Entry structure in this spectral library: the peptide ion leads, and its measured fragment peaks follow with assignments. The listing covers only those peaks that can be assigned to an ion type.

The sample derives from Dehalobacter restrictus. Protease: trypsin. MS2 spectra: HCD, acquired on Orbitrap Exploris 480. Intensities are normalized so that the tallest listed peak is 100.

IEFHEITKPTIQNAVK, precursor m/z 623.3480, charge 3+
110.07 43 Imm-H
120.08 14 Imm-F
129.10 100 y1-H2O
130.09 32 y1-NH3
147.11 48 y1
159.11 11 y3++
171.11 9 AV internal
215.14 38 a2
230.15 13 TK internal
243.13 35 b2
246.18 8 y2
257.14 8 FH-CO internal
267.11 13 HE internal
285.14 21 FH internal
414.18 27 EFH internal
431.26 9 y4
435.76 33 y8++
493.62 11 y13+++
499.27 11 a4
527.26 19 b4
542.64 7 y14+++
543.22 11 EFHE internal
559.32 14 y5
625.33 8 PTIQNA internal
628.31 12 a5
656.30 40 b5
671.39 10 y12++
672.40 23 y6
739.92 13 y13++
769.39 20 b6
773.45 28 y7
813.45 10 y14++
870.51 68 y8
877.98 8 y15++
1099.65 10 y10
1212.73 8 y11
Assignment confidence: very strong

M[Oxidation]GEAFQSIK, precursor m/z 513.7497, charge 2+
120.08 57 Imm-F
129.10 97 y1-H2O
130.09 50 y1-NH3
141.07 19 b2-CH4SO
147.11 100 y1
177.07 20 a2
205.06 46 b2
260.20 19 y2
270.11 25 b3-CH4SO
334.11 29 b3
341.15 9 b4-CH4SO
347.23 36 y3
457.28 27 y4-H2O
458.26 16 y4-NH3
475.29 22 y4
481.75 51 parent-CH4SO++
488.21 10 b5-CH4SO
505.24 15 parent-NH3++
622.36 45 y5
693.39 75 y6
703.30 12 b7-CH4SO
822.44 22 y7
879.46 44 y8
Assignment confidence: very strong

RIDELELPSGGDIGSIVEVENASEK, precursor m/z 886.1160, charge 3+
129.10 4 y1-H2O
147.11 5 y1
157.10 2 PS-CO internal
173.13 3 SI-CO internal
185.09 3 PS internal
201.12 7 SI internal
229.12 7 ID internal
258.15 5 y2-H2O
276.16 3 y2
299.14 3 PSGG internal
363.19 11 y3
385.22 5 b3
414.16 36 PSGGD internal
434.22 7 y4
514.26 5 b4
527.25 13 PSGGDI internal
548.27 15 y5
627.35 8 b5
641.82 4 b12++
642.32 4 b12++ M+1
659.30 3 y6-H2O
677.31 20 y6
698.36 2 b13++
726.87 4 b14++
728.39 4 a6
756.39 55 b6
761.38 4 b15-H2O++
770.39 3 b15++
776.38 24 y7
841.48 15 a7
851.46 2 b7-H2O
869.47 100 b7
894.43 5 y18++
905.42 37 y8
986.48 2 y9-H2O
987.47 2 y9-NH3
1004.49 56 y9
1053.56 6 b9
1110.58 3 b10
1117.57 10 y10
1167.60 4 b11
1204.60 9 y11
1243.62 4 y12-H2O
1261.63 30 y12
1282.63 52 b12
1374.71 2 y13
1395.71 5 b13
1452.73 4 b14
1521.75 11 b15-H2O
1539.77 5 b15
Assignment confidence: very strong

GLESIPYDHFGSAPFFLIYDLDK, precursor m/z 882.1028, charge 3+
110.07 10 Imm-H
120.08 12 Imm-F
129.10 6 y1-H2O
130.09 5 y1-NH3
143.12 100 a2
147.11 12 y1
171.11 64 b2
199.07 17 ES-H2O internal
217.08 9 ES internal
217.13 11 PF-CO internal
245.13 11 PF internal
253.09 7 DH internal
262.14 18 y2
285.13 6 HF internal
300.16 13 b3
369.18 43 b4-H2O
375.22 19 y3
376.15 12 PYD internal
387.19 21 b4
392.20 8 PFF internal
482.26 13 b5-H2O
490.25 22 y4
505.28 10 PFFL internal
507.21 7 YDLD internal
513.21 18 PYDH internal
618.36 7 PFFLI internal
653.31 45 y5
660.28 21 PYDHF internal
717.30 8 PYDHFG internal
766.40 31 y6
879.48 20 y7
885.45 8 y15++
1026.55 20 y8
1064.01 6 y18-H2O++
1073.02 38 y18++
1173.61 9 y9
1270.67 34 y10
1341.71 8 y11
1428.74 5 y12
1485.76 20 y13
1632.83 10 y14
Assignment confidence: very strong

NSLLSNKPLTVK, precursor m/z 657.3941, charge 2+
129.10 30 y1-H2O
130.09 20 y1-NH3
147.11 42 y1
173.13 12 SL-CO internal
174.09 30 a2
184.07 11 b2-H2O
199.18 9 LL-CO internal
201.12 10 SL internal
202.08 67 b2
227.18 6 LL internal
246.18 15 y2
287.17 15 a3
297.16 36 b3-H2O
298.14 10 b3-NH3
312.19 7 PLT internal
315.17 81 b3
347.23 13 y3
411.26 8 PLTV internal
428.25 9 b4
443.77 8 y8++
500.31 17 y9++
539.36 13 y5-H2O
556.86 17 y10++
557.37 82 y5
600.37 10 y11++
629.32 6 b6
648.39 5 parent-H2O++
648.88 9 parent-NH3++
685.46 15 y6
799.50 19 y7
868.53 7 y8-H2O
869.51 8 y8-NH3
886.54 100 y8
981.61 5 y9-H2O
982.60 7 y9-NH3
999.62 75 y9
1068.60 5 b10
1112.70 18 y10
Assignment confidence: very strong

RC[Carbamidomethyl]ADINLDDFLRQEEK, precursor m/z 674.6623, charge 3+
120.08 100 Imm-F
129.10 43 y1-H2O
130.09 33 y1-NH3
147.11 46 y1
258.15 23 y2-H2O
276.15 16 y2
503.20 70 b4
616.29 40 b5
689.36 15 y5
730.33 71 b6
873.91 37 b14++
924.44 17 y15-H2O++
938.44 25 b15++
958.44 18 b8
1064.54 18 y8
1073.47 26 b9
1179.56 27 y9
Assignment confidence: very strong